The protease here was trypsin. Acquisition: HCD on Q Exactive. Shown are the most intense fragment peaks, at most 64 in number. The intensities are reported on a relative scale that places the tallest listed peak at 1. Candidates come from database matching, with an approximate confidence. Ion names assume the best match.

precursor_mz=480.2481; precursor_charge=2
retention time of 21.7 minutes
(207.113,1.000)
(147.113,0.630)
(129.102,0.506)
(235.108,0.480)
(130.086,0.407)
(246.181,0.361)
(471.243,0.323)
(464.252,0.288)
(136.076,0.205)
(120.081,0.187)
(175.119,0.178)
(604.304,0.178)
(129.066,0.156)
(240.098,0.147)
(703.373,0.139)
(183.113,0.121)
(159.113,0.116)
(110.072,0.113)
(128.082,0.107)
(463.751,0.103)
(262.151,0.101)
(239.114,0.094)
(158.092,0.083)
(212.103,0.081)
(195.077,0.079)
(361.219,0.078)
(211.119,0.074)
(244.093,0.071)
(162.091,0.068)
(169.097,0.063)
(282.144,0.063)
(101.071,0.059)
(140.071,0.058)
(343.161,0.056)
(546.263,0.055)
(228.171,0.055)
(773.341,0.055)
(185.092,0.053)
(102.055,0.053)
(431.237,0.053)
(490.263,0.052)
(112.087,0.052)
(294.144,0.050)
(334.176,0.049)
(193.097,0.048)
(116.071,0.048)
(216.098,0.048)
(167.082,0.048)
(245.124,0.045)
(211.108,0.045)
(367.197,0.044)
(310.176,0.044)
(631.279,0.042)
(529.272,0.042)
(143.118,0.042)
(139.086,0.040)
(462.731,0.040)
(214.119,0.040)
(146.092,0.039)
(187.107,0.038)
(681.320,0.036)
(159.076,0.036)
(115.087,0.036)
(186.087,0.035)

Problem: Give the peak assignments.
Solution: a1 (101.071); Imm-E (102.055); Imm-R-NH3 (112.087); y1-NH3 (158.092); y1 (175.119); b2-H2O (239.114); b2-NH3 (240.098); y2-NH3 (245.124); y2 (262.151); y5-NH3++ (294.144); y3 (361.219); precursor-H2O++ (471.243); y4 (490.263); y5 (604.304); b6-NH3 (681.320); y6 (703.373)

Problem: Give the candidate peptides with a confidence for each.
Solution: QQVNEVSR 99%

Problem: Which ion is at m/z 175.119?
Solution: The peak at m/z 175.119 belongs to y1, i.e. the last residue (R), charge 1+.

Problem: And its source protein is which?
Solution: Peptidyl-prolyl cis-trans isomerase 1 (CYP-1, Q27450), residues 677 to 684; it is shared, with other genes numbering 3.

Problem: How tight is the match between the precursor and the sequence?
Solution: Taking 480.2489 as the calculated m/z, the error equals -1.6 ppm.